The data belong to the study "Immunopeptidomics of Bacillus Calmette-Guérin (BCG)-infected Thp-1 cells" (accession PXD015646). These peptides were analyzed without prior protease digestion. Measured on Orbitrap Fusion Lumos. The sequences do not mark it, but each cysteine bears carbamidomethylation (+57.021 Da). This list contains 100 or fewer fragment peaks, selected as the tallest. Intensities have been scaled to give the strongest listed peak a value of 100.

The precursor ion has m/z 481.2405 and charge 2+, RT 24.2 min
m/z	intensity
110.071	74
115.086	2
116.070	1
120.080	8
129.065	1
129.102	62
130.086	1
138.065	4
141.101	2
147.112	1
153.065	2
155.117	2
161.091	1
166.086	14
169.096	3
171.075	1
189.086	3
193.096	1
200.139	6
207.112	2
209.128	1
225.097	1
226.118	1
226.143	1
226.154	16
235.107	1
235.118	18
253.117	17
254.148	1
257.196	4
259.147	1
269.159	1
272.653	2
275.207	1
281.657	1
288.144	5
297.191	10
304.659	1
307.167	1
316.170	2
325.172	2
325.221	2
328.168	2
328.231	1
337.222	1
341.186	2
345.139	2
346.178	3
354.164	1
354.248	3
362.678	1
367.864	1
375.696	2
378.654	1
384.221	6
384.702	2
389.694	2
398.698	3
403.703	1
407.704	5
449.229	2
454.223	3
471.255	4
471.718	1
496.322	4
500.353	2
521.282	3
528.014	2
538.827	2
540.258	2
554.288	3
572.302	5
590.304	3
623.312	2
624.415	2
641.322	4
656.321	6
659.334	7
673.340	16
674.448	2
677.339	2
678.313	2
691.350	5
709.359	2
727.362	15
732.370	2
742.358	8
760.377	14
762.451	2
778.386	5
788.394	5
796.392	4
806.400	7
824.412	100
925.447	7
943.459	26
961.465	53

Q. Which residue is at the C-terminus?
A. Phenylalanine [F].

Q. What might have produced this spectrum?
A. HPAKSSTSF
How sure: high
Next best: none

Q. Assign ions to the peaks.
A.
y1 166.086
y2 253.117
y3 354.164
y6 656.321
y7 727.362
y8 824.412
b2 235.118
b5 521.282
b6 2+ 304.659
b7 709.359
b8 796.392
b8 2+ 398.698
y2-H2O 235.107
y8-H2O 806.400
y8-H2O 2+ 403.703
b3-H2O 288.144
b6-H2O 590.304
b7-H2O 691.350
b7-H2O 2+ 346.178
b8-H2O 778.386
b8-H2O 2+ 389.694
precursor 961.465
PA-CO internal 141.101
ST-CO internal 161.091
PA internal 169.096
ST-H2O internal 171.075
ST internal 189.086
AK internal 200.139
PAK internal 297.191
PAKS internal 384.221
PAKSS internal 471.255
PAKSST internal 572.302
Imm-H 110.071
Imm-F 120.080

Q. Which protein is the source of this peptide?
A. Tyrosine-protein phosphatase non-receptor type 22 (PTPN22, Q9Y2R2, Homo sapiens), residues 370 to 378.

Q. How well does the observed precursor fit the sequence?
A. Error in ppm: 0.0 (calculated m/z 481.2405).

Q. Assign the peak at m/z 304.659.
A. For m/z 304.659, the assignment is b6 2+: the first 6 residues (HPAKSS), charge 2+.